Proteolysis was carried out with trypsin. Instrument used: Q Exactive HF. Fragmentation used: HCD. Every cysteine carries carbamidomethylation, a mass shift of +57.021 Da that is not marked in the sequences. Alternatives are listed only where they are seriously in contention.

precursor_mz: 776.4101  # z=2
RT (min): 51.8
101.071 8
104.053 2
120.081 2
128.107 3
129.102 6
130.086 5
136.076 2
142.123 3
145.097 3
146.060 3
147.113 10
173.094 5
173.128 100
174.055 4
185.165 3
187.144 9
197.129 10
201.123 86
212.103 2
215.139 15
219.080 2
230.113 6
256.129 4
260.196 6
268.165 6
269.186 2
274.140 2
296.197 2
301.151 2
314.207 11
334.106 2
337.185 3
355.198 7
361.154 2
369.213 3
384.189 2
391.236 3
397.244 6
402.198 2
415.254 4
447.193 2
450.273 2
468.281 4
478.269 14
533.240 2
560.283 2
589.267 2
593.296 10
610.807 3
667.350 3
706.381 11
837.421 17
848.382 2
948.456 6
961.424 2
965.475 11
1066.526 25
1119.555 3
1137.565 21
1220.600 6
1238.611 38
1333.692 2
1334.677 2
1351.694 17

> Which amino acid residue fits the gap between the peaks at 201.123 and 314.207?
The gap amounts to 113.084; the matching residue is leucine or isoleucine (L/I) at residue mass 113.084.

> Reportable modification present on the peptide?
Modifications to report: none.

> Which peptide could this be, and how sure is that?
  TVITATQMLDSMIK 99%

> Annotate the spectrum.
{"y1": 147.11, "y2": 260.20, "y3": 391.24, "y4": 478.27, "y5": 593.30, "y6": 706.38, "y7": 837.42, "y8": 965.48, "y9": 1066.53, "y10": 1137.57, "y11": 1238.61, "y12": 1351.69, "b2": 201.12, "b3": 314.21, "b4": 415.25, "y1-H2O": 129.10, "y1-NH3": 130.09, "y8-NH3": 948.46, "y10-H2O": 1119.56, "y10-H2O++": 560.28, "y11-H2O": 1220.60, "y11-H2O++": 610.81, "y12-H2O": 1333.69, "y12-NH3": 1334.68, "y12-H2O++": 667.35, "b3-H2O": 296.20, "b4-H2O": 397.24, "b5-H2O": 468.28, "a2": 173.13, "int. IT-CO": 187.14, "int. IT-H2O": 197.13, "int. TQ-H2O": 212.10, "int. IT": 215.14, "int. SM": 219.08, "int. TQ": 230.11, "int. TAT-H2O": 256.13, "int. TAT": 274.14, "int. ATQ": 301.15, "int. DSM": 334.11, "int. TQM": 361.15, "int. TATQ": 402.20, "int. MLDS": 447.19, "immonium Q": 101.07, "immonium M": 104.05}

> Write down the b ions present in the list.
b2, b3 and b4.

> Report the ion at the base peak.
At m/z 173.128: a2, corresponding to the first 2 residues (TV), charge 1+, minus CO.

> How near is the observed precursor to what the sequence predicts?
The expected m/z is 776.4097, making the error +0.5 ppm.